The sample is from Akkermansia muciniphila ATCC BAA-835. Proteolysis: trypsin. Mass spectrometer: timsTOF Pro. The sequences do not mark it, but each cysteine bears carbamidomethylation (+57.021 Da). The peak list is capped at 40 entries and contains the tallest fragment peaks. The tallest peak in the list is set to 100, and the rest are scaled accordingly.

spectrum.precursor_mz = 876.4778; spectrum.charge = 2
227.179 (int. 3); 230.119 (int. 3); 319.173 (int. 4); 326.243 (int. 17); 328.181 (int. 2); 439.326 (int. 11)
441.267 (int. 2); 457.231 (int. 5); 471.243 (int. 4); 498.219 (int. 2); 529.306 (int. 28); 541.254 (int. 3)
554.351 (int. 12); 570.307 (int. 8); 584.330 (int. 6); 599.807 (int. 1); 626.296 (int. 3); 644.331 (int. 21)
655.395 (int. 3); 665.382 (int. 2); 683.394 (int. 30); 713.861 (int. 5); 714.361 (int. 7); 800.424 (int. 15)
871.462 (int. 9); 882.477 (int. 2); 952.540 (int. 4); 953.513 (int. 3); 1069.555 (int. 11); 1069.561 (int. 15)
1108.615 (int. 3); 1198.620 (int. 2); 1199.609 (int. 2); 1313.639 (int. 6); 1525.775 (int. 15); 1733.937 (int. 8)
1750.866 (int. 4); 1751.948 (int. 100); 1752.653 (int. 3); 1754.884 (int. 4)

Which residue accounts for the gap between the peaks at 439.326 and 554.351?
The step is 115.025; aspartate (D) has residue mass 115.027 and matches it.

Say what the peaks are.
y3 (319.17) | y5 (529.31) | y6 (644.33) | y8 (800.42) | y9 (871.46) | y11 (1069.56) | y12 (1198.62) | y12++ (599.81) | y13 (1313.64) | y14++ (713.86) | y15 (1525.78) | b2 (227.18) | b3 (326.24) | b4 (439.33) | b5 (554.35) | b6 (683.39) | b9 (952.54) | b11 (1108.62) | b6-H2O (665.38) | parent (1751.95) | internal LVLD (441.27) | internal VLDE (457.23) | y14++ isotope (714.36)

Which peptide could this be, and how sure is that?
#1 LLVLDEPTAGVDPLGSR, 0.99

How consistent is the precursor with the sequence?
The error is -3.1 ppm relative to the theoretical m/z of 876.4805.

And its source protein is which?
ABC transporter related (Amuc_1760, B2UMM2), residues 162 to 178.

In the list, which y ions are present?
y3, y5, y6, y8, y9, y11, y12, y13, y14 and y15.

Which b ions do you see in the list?
b2, b3, b4, b5, b6, b9 and b11.